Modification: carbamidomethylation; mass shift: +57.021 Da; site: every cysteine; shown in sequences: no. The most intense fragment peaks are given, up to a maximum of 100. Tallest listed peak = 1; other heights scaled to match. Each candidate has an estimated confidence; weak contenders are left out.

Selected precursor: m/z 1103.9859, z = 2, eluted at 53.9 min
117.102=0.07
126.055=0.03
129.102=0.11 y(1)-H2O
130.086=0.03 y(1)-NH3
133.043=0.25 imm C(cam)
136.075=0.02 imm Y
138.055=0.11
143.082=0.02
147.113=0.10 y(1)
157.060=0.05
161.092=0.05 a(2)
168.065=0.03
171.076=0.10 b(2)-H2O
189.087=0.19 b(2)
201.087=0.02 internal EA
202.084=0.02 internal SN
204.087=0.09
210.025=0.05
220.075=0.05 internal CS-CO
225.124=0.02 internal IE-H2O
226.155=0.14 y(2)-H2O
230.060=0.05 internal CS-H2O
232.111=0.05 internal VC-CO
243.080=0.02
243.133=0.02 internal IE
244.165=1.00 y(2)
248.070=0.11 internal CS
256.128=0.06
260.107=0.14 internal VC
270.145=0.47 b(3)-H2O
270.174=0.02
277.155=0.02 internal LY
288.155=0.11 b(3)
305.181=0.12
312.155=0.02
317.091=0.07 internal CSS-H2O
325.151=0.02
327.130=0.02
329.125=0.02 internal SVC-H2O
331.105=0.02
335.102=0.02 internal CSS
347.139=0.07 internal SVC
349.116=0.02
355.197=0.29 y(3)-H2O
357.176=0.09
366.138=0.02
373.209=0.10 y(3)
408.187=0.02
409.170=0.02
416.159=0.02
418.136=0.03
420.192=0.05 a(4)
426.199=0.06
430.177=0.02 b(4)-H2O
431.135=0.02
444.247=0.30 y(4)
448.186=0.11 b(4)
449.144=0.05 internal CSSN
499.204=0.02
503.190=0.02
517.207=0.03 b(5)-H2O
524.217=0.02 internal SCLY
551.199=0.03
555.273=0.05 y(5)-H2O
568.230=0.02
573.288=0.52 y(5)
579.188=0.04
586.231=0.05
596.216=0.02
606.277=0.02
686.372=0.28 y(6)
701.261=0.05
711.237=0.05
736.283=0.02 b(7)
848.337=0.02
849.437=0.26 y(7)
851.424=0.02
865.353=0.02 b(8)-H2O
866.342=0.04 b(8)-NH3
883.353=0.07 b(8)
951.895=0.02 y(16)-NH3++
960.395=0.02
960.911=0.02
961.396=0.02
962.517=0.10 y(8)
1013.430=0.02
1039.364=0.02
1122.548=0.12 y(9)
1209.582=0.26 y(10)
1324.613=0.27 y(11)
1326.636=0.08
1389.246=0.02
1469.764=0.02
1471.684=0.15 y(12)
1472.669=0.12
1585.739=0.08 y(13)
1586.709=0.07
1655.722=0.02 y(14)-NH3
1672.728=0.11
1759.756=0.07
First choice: TSVCSSNFDSCLYIEAEPK
How sure: 99%
Mods: only the fixed ones | Molecular formula: C93H143N23O35S2 | Precursor error: +0.6 ppm | Explained intensity: 77% | Precursor neutral mass: 2205.957 Da

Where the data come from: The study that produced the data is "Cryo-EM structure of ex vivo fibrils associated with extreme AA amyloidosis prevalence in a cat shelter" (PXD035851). The specimen is from Felis catus. Conditions of this sample: strain: domestic short hair; material: kidney; health: AA amyloidosis with renal failure; setting: animal shelter. Proteins were subjected to digestion with trypsin. Peptides were fragmented with HCD and the spectra were recorded on Q Exactive.